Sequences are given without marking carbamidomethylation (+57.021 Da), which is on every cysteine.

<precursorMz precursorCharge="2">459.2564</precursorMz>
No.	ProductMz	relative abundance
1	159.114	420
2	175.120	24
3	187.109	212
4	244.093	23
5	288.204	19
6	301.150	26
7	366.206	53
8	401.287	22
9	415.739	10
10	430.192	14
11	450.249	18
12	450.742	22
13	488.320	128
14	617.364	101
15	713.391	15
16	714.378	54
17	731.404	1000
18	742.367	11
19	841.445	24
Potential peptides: {"SVNESLLR": 0.99}
Modifications: none
Molecular formula: C38H68N12O14
Mass error: +0.5 ppm
Share of listed intensity explained: 98%
Cleavages seen: 7 of 7
Protein: Ferritin-like protein (X801_05009, A0A1S8WX80)
Protein positions: 106-113
Organism: Opisthorchis viverrini
Order not fixed by the main ion series: none
Annotation:
175.12  y1+
288.20  y2+
401.29  y3+
488.32  y4+
617.36  y5+
731.40  y6+
366.21  y6++
415.74  y7++
187.11  b2+
301.15  b3+
430.19  b4+
713.39  y6-H2O+
714.38  y6-NH3+
159.11  a2+
450.25  parent-H2O++
450.74  parent-NH3++
244.09  internal NE

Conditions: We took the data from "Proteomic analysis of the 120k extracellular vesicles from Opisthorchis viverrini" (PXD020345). This one is from Opisthorchis viverrini. The study characterises the proteome of purified 120k extracellular vesicles secreted by adult Opisthorchis viverrini liver flukes. The vesicles were split by sequential extraction into surface peptides released by trypsin shaving, intravesicular cargo proteins and membrane proteins. Cargo and membrane proteins were each run on a gel and cut into five slices. The sample was digested using trypsin. Acquisition instrument: TripleTOF 6600.